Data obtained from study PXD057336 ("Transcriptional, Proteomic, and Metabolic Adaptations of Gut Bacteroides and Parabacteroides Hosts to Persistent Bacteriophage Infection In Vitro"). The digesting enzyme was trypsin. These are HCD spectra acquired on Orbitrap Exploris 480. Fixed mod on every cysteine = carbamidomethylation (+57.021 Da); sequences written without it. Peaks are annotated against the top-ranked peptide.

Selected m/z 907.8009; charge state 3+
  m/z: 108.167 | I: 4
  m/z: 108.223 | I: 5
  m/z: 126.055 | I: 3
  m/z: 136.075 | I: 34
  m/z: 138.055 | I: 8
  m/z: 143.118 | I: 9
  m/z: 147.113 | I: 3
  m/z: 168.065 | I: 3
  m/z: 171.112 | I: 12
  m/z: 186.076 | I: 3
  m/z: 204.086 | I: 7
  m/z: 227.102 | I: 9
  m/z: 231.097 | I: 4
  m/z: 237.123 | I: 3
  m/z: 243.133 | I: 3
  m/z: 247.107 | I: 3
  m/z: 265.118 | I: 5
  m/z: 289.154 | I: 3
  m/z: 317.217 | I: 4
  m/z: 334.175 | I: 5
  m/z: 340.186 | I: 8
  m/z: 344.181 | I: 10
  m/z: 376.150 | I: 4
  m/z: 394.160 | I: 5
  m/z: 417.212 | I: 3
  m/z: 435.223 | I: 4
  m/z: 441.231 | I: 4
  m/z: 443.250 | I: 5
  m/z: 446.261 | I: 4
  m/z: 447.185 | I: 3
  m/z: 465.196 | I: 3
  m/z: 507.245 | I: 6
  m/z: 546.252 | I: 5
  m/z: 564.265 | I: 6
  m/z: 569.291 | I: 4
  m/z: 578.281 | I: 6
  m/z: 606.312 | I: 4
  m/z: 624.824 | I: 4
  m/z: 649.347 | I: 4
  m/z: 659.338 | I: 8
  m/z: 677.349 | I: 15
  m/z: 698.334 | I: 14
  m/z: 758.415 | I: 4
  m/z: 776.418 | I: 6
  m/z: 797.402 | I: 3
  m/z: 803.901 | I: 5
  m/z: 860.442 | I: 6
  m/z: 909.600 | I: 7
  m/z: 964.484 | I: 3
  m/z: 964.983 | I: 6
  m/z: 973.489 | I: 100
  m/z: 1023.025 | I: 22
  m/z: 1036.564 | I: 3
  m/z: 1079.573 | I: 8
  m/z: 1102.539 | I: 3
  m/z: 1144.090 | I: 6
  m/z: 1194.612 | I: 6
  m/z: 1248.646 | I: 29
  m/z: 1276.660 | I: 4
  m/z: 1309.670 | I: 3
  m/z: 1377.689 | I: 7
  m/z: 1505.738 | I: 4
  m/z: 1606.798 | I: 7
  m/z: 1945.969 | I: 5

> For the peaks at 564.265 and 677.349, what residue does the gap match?
Spacing 113.084 -> leucine or isoleucine (L/I), residue mass 113.084.

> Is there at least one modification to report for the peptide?
No, none.

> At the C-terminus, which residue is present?
K, lysine.

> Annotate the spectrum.
973.489 (y17^2); 136.075 (Y immonium); 1248.646 (y11); 1023.025 (y18^2); 677.349 (b6); 698.334 (int PEITQE); 171.112 (b2); 344.181 (int TEL); 227.102 (int PE); 143.118 (a2); 1079.573 (y19^2); 340.186 (int PEI); 659.338 (b6-H2O); 1606.798 (y14); 1377.689 (y12); 507.245 (int YTEL); 564.265 (b5); 1144.090 (y20^2); 860.442 (y15^2); 1194.612 (y21^2); 776.418 (b7); 964.983 (y17-NH3^2); 334.175 (b3); 803.901 (y14^2); 1945.969 (y17); 546.252 (b5-H2O); 394.160 (int YTE); 443.250 (int TELV); 265.118 (int YT); 231.097 (int TE); 569.291 (int PEITQ); 446.261 (y4); 435.223 (b4); 1505.738 (y13); 624.824 (y11^2); 376.150 (int PDY); 317.217 (y3); 441.231 (int PEIT); 964.484 (y17-H2O^2); 147.113 (y1); 465.196 (int AYTE); 417.212 (b4-H2O); 247.107 (int YT-H2O); 243.133 (int EL); 1036.564 (y9); 237.123 (int YT-CO)

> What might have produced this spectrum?
VAYTELVPEITQEPDYDKAIEAVK
Match confidence: secure

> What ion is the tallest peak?
The peak at m/z 973.489 comes from y17^2, that is, the last 17 residues (PEITQEPDYDKAIEAVK), charge 2+.

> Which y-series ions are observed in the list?
y1, y3, y4, y9, y11, y12, y13, y14, y15, y17, y18, y19, y20 and y21.

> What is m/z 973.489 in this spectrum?
Ion y17^2 is the peak at m/z 973.489: the last 17 residues (PEITQEPDYDKAIEAVK), charge 2+.